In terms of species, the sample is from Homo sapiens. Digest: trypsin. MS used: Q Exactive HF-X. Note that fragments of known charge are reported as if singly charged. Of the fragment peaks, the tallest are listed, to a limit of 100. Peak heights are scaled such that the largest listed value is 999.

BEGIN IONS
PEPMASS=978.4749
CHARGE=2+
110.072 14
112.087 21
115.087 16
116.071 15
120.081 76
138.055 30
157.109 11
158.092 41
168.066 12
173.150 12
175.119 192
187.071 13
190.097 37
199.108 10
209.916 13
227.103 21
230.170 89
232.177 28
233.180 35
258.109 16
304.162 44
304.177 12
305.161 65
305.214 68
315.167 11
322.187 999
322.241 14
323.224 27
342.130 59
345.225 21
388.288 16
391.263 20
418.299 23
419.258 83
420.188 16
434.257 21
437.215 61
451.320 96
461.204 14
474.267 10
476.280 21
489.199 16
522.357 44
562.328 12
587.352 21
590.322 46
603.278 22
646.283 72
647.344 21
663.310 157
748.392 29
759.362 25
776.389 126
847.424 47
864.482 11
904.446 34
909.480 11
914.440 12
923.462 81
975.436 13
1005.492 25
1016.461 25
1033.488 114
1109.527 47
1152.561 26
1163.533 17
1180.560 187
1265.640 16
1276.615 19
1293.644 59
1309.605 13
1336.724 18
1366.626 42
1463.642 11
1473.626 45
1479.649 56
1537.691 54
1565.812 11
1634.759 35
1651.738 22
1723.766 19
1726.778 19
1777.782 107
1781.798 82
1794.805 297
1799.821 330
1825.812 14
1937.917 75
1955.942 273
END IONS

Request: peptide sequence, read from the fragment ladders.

The neutral mass is 1954.935 Da for the 2+ precursor at m/z 978.4749.

y fragments, read from the C-terminus, starting with one water and one proton (19.018):
y1 175.119: +156.101 = R
y2 322.187: +147.068 = F
y3 437.215: +115.028 = D
y5 663.310: +226.095 = possibly E + P
y7 923.462: +260.152 = possibly F + L/I
y 1109.527: +186.065 = possibly W, or A + D, or E + G
y 1309.605: +200.078 = possibly A + E, or C + P
y 1366.626: +57.021 = G
y 1537.691: +171.065 = possibly G + N
From the final y ion to the whole peptide (MH+): 418.25 = N with the terminal +304.21

We read the b series from the N-terminus, starting from a proton (1.007):
b1 419.258: +418.251 = N with the terminal +304.21
b2 476.280: +57.022 = G
b3 590.322: +114.042 = N
b4 647.344: +57.022 = G
b5 776.389: +129.045 = E
b6 847.424: +71.035 = A
b7 904.446: +57.022 = G
b8 1033.488: +129.042 = E
b9 1180.560: +147.072 = F
b10 1293.644: +113.084 = L/I
b 1634.759: +341.115 = a gap (residues unknown)
From the last b ion up to MH+ less water: 303.17 = possibly F + R

From these steps alone: [+304.2071]-NGNGEAGEFL[226.095 Da]DFR. I and L are not distinguished.

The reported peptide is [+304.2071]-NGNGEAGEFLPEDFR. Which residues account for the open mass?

The gap of 226.095 is PE, calculated 226.095.
Calculated mass 1954.935 Da; observed 1954.935 Da.

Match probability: 99%
Interpreted peaks: 322.19 -> y2, 1955.94 -> precursor, 175.12 -> y1, 1180.56 -> b9, 663.31 -> y5, 776.39 -> b5, 1033.49 -> b8, 419.26 -> b1, 923.46 -> y7, 120.08 -> immonium F, 646.28 -> y5-NH3, 305.21 -> tag ion, 305.16 -> y2-NH3, 437.22 -> y3, 1293.64 -> b10, 342.13 -> internal-PED, 1537.69 -> y14, 847.42 -> b6, 1109.53 -> y9, 590.32 -> b3, 1366.63 -> y12, 158.09 -> y1-NH3, 1634.76 -> b13, 904.45 -> b7, 748.39 -> a5, 1152.56 -> a9, 759.36 -> b5-NH3, 1005.49 -> a8, 1016.46 -> b8-NH3, 227.10 -> internal-PE, 647.34 -> b4, 476.28 -> b2, 112.09 -> immonium R-NH3, 391.26 -> a1, 1276.62 -> b10-NH3, 1163.53 -> b9-NH3, 489.20 -> internal-PEDF, 1265.64 -> a10, 258.11 -> internal-GEA, 420.19 -> y3-NH3, 1309.61 -> y11, 187.07 -> internal-GE, 562.33 -> a3, 304.18 -> y2-H2O, 1463.64 -> y13-NH3, 157.11 -> y1-H2O, 199.11 -> internal-PE-CO